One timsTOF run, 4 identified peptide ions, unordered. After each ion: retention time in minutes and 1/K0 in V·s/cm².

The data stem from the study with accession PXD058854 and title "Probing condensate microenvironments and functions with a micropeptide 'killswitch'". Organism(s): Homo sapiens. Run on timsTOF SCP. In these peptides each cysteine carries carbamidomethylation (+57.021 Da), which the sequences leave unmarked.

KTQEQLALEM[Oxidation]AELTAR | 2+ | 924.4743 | 41.1 min | 1.126
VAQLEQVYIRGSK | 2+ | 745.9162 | 26.3 min | 1.040
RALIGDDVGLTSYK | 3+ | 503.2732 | 32.1 min | 0.825
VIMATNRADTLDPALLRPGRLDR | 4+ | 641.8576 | 36.8 min | 0.919